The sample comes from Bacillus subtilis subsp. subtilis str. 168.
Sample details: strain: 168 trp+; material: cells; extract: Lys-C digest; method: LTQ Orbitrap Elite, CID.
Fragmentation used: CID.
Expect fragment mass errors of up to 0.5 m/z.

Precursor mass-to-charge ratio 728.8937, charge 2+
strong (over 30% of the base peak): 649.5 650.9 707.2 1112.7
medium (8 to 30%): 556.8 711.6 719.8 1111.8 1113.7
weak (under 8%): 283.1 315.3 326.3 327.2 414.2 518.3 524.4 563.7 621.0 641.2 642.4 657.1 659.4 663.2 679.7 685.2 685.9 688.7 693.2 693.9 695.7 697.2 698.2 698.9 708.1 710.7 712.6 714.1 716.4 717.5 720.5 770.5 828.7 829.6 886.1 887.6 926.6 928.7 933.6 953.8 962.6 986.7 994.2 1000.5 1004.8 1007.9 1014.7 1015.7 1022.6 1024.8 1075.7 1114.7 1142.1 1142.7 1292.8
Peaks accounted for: 315.3 = y3+ +PAK, 414.2 = y4+ +V, 642.4 = y6+ +ID, 770.5 = y7+ +Q, 933.6 = y8+ +Y, 1075.7 = y10+ +AA, 650.9 = y12++ +PQ, 524.4 = b5+, 928.7 = b8+ +YQI, 1142.7 = b10+ +DV, 986.7 = y9-H2O+, 659.4 = a6+, 719.8 = precursor-H2O++
Likeliest peptide: [+43.0058]-LPQAAYQIDVPAK
Match confidence: very likely, 90%
Other candidates: none close
Modified residues: carbamylation on the N-terminus
Error: +0.5 ppm
Protein's organism: Bacillus subtilis
Precursor neutral mass: 1455.773 Da